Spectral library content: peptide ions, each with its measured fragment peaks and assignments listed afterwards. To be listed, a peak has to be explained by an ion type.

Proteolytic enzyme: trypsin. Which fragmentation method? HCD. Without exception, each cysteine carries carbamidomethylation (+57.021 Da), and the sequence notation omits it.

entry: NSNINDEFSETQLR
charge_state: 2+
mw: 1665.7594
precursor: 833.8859
data:
  1238.570: 999  # y(10)
  202.083: 653  # b(2)
  175.119: 528  # y(1)
  1009.491: 528  # y(8)
  880.453: 511  # y(7)
  1124.541: 508  # y(9)
  733.388: 360  # y(6)
  411.196: 317  # b(4)-H2O
  316.125: 314  # b(3)
  517.316: 292  # y(4)
Confidence: 99%

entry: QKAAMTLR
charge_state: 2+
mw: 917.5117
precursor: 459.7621
data:
  662.364: 999  # y(6)
  450.757: 518  # p-H2O^2
  591.326: 345  # y(5)
  239.150: 290  # b(2)-H2O
  240.132: 228  # b(2)-NH3
  520.288: 216  # y(4)
  175.119: 196  # y(1)
  389.250: 163  # y(3)
  311.170: 118  # b(3)-NH3
  382.212: 58  # b(4)-NH3
  129.114: 52  # immonium R
  101.071: 48  # a(1)
  395.735: 36  # y(7)^2
  790.457: 35  # y(7)
  158.093: 33  # y(1)-NH3
  104.052: 30  # immonium M
Confidence: 99%

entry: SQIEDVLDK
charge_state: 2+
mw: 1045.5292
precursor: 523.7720
data:
  129.102: 999  # y(1)-H2O
  216.098: 764  # b(2)
  831.441: 458  # y(7)
  718.361: 334  # y(6)
  262.140: 301  # y(2)
  375.224: 295  # y(3)
  147.113: 273  # y(1)
  589.319: 182  # y(5)
  130.086: 167  # y(1)-NH3
  942.486: 150  # y(8)-NH3
  358.160: 148  # int. IED
  457.229: 119  # int. IEDV
  474.295: 118  # y(4)
  199.070: 111  # b(2)-NH3
  344.146: 97  # int. EDV
Confidence: 99%